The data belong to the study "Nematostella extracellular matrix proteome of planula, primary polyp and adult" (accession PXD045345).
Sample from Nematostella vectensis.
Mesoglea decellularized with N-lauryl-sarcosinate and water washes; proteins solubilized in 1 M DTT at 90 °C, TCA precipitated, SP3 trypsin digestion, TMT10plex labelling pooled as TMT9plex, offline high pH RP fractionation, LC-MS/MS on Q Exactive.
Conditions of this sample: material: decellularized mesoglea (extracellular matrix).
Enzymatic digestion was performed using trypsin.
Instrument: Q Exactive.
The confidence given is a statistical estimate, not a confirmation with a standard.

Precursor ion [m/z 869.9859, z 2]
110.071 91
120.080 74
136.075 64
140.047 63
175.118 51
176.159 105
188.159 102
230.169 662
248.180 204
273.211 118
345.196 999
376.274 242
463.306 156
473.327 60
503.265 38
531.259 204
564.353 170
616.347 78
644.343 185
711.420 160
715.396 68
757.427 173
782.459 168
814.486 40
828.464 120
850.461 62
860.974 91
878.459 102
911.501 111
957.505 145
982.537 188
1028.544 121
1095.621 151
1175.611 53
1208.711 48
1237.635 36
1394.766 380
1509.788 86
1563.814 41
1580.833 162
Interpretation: (tmt)-N(deam)GEIIAEAFTSK(tmt)
Conf.: 99%
Mods: a TMT 6/10/11-plex tag on the N-terminus, deamidation on N1 and a TMT 6/10/11-plex tag on K12; Precursor error: +1.0 ppm; Cleavages seen: 10 of 11; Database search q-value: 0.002; Protein's organism: Nematostella vectensis
Peak assignments:
110.071 91 n/a
120.080 74 imm(F)
136.075 64 n/a
140.047 63 n/a
175.118 51 n/a
176.159 105 n/a
188.159 102 n/a
230.169 662 tag ion
248.180 204 n/a
273.211 118 n/a
345.196 999 b1
376.274 242 y1
463.306 156 y2
473.327 60 n/a
503.265 38 a3
531.259 204 b3
564.353 170 y3
616.347 78 a4
644.343 185 b4
711.420 160 y4
715.396 68 n/a
757.427 173 b5
782.459 168 y5
814.486 40 n/a
828.464 120 b6
850.461 62 n/a
860.974 91 parent-H2O 2+
878.459 102 n/a
911.501 111 y6
957.505 145 b7
982.537 188 y7
1028.544 121 b8
1095.621 151 y8
1175.611 53 b9
1208.711 48 y9
1237.635 36 n/a
1394.766 380 y11
1509.788 86 n/a
1563.814 41 n/a
1580.833 162 n/a